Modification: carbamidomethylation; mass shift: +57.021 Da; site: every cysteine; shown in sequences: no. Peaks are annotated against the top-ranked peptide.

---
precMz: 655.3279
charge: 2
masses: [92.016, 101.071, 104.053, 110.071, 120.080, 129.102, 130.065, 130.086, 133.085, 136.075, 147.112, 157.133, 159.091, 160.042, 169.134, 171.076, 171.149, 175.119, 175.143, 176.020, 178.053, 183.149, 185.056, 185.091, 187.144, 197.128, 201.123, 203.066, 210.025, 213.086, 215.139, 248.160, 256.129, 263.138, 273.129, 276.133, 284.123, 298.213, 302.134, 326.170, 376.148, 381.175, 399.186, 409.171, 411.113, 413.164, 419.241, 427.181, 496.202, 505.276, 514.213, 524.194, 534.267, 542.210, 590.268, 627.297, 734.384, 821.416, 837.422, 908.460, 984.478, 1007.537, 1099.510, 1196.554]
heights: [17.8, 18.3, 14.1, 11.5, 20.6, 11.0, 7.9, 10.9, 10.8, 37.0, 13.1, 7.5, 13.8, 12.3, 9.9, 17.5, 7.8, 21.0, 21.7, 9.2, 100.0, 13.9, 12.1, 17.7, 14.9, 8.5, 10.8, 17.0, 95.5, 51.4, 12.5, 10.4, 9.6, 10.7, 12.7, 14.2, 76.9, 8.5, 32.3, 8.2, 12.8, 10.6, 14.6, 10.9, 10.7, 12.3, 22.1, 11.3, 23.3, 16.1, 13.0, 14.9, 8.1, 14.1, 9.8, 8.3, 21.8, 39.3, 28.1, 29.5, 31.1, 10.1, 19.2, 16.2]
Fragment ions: y1 +R (175.12), y3 +IM (419.24), y4 +D (534.27), y6 +SI (734.38), y7 +S (821.42), y8 +Y (984.48), y9 +D (1099.51), y10 +P (1196.55), b3 +LPD (326.17), y10-17^2+ (590.27), a2 (183.15), int(PDY) (376.15), imm M (104.05), imm Y (136.08)
Candidates, best first: {"LPDYSSIDIMR": "high, 99%"}
Modified residues: none | Chemical formula: C57H92N14O19S | Precursor mass error: +2.2 ppm | Backbone bonds with an ion: 8 of 10 | Neutral mass: 1308.641 Da

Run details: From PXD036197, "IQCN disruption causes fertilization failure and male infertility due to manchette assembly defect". Sample: Mus musculus. Digested with trypsin. The instrument in this experiment was Q Exactive HF. Fragments with a clear isotope pattern were recalculated as singly charged ions.